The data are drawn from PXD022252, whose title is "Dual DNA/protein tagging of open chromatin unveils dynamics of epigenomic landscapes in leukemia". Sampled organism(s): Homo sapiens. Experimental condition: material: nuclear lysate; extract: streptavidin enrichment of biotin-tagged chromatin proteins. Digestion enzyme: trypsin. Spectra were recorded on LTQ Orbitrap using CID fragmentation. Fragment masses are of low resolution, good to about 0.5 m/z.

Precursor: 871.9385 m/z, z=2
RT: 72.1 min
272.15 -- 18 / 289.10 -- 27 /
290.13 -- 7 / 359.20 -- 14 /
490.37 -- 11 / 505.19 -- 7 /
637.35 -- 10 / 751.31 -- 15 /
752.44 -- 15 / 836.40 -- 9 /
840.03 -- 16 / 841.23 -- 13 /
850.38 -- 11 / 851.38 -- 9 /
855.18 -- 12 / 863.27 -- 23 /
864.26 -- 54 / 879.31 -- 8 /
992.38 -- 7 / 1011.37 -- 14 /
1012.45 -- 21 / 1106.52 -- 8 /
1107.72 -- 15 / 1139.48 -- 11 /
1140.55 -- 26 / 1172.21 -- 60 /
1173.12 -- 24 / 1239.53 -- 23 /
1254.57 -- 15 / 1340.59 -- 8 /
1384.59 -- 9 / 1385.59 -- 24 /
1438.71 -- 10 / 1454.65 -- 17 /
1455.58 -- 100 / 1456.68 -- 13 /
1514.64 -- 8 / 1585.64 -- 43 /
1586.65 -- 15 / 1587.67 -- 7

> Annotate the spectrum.
y2: 289.10
y4: 505.19
y7: 879.31
y8: 992.38
y9: 1106.52
y11: 1384.59
b1: 359.20
b2: 490.37
b3: 637.35
b4: 751.31
b5: 864.26
b6: 1011.37
b7: 1139.48
b10: 1454.65
y2-NH3: 272.15
a5: 836.40

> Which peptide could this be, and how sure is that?
[+229.1629]-EMFNLFQVTDNR
Confidence: high

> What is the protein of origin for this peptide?
Death-inducer obliterator 1 (DIDO1, Q9BTC0), residues 709 to 720.

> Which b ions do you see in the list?
b1, b2, b3, b4, b5, b6, b7 and b10.

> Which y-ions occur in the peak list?
y2, y4, y7, y8, y9 and y11.

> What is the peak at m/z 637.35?
m/z 637.35 is due to b3, that is, the first 3 residues (EMF), charge 1+.